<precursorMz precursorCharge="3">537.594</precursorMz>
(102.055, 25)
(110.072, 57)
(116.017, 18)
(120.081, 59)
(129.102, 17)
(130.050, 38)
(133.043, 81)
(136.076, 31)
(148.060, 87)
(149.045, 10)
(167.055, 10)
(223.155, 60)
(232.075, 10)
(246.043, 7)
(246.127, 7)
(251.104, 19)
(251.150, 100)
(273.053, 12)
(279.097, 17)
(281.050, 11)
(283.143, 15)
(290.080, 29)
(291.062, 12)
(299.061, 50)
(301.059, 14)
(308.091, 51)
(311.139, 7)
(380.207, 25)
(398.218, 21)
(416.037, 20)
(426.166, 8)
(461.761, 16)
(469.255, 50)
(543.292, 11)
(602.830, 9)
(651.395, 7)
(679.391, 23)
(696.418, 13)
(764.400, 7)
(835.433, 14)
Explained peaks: 148.06: y1 +E, 308.09: y2 +C[Carbamidomethyl], 251.15: b2 +HL, 398.22: b3 +F, 469.26: b4 +A, 679.39: b6 +PL, 461.76: b8²⁺ +KD, 543.29: b9²⁺ +Y, 130.05: y1-H2O, 290.08: y2-H2O, 380.21: b3-H2O, 223.16: a2, 651.40: a6, 232.08: int(AC[Carbamidomethyl]), 251.10: int(DY-CO), 279.10: int(DY), 283.14: int(YF-CO), 311.14: int(YF), 426.17: int(DYF), 764.40: int(PLKDYF), 102.06: immonium E, 110.07: immonium H, 120.08: immonium F, 133.04: immonium C(cam), 136.08: immonium Y
Putative peptide: HLFAPLKDYFAC[Carbamidomethyl]E (confidence 99%)
Molecular formula: C76H107N17O20S
Backbone bonds with an ion: 8 of 12
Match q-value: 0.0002
Taxon: Mus musculus
Order taken from the database: H1-L2, P5-L6, K7-D8, F10-A11

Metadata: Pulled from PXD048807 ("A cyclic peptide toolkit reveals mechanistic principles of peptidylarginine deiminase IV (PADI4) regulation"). The sample derives from Mus musculus. Recorded for this sample: strain: E14 mouse embryonic stem cells; material: cell lysate; genotype: stable expression of human PADI4; extract: cyclic peptide pull-down. Protease used: trypsin. Instrument: Q Exactive; fragmentation: HCD.